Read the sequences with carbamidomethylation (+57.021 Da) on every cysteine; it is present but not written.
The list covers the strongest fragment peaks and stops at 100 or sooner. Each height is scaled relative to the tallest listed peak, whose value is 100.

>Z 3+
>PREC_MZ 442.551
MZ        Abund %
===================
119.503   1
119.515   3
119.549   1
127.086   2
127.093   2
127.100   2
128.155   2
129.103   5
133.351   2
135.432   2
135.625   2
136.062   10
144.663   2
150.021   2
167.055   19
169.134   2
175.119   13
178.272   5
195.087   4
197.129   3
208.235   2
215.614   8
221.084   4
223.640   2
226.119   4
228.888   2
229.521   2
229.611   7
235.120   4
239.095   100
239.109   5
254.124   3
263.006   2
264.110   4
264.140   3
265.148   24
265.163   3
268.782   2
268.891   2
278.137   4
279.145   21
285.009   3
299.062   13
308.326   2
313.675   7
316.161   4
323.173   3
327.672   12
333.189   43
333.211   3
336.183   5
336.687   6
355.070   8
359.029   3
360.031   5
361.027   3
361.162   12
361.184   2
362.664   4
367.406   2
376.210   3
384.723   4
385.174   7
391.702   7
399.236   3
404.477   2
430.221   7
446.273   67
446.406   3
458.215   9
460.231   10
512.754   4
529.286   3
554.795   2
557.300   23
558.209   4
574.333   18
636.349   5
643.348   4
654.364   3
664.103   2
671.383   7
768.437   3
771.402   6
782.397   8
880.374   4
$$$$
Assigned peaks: a2 = 169.134, y1 = 175.119, internal HG = 195.087, b2 = 197.129, y4++ = 223.640, internal PQ = 226.119, internal PH = 235.120, b6-H3PO4++ = 279.145, y3-NH3 = 316.161, internal PPQ = 323.173, b7-H3PO4++ = 327.672, y3 = 333.189, y7-NH3++ = 376.210, y7++ = 384.723, b8-H3PO4++ = 391.702, y4 = 446.273, b5-H3PO4 = 460.231, b5 = 558.209, y5 = 574.333, y6-NH3 = 654.364, y6 = 671.383, y7 = 768.437, b8-H3PO4 = 782.397, b8 = 880.374
Match: VPHGS[Phospho]PPQLGTR
Probability correct: 99%
Elemental formula: C54H89N18O19P
Bonds covered: 7 of 11
Neutral mass: 1324.631 Da

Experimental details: Organisms in this study: Saccharomyces cerevisiae and Homo sapiens. Sample conditions: extract: phosphopeptides (Fe(III)-IMAC enrichment). Spectra were acquired on Orbitrap Fusion Lumos.